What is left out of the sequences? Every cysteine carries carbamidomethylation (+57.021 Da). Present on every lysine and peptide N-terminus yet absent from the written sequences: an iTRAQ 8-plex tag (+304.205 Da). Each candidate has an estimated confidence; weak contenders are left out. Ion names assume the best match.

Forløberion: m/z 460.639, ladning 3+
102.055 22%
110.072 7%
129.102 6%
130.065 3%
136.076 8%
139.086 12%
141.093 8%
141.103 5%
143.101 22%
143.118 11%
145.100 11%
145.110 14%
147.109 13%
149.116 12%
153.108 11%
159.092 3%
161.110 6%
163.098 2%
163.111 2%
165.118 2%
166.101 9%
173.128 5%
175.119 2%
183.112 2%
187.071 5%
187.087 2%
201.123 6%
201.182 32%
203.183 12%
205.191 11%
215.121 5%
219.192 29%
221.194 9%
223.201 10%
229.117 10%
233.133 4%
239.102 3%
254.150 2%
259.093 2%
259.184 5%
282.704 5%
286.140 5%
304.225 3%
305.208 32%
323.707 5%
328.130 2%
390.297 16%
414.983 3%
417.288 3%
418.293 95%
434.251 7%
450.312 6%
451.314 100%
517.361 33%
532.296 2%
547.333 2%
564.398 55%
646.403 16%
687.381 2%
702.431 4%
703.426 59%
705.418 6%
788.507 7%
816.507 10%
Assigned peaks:
102.055 imm(E)
187.071 int EG
201.123 int VE-CO
229.117 int VE
282.704 y2 2+
286.140 int VEG
305.208 whole tag
390.297 a1
418.293 b1
451.314 y1
517.361 b2
564.398 y2
646.403 b3
703.426 b4
788.507 a5
816.507 b5
First choice: IVEGILK [highly likely]
Chemical formula: C50[13C]14H114N14[15N]2O16; Explained intensity: 58%; Backbone bonds with an ion: 6 of 6; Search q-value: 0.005; Observed mass: 1378.895 Da; Order not shown by the fragments: none

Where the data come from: The sample was digested using trypsin. The peptides were measured on Q Exactive.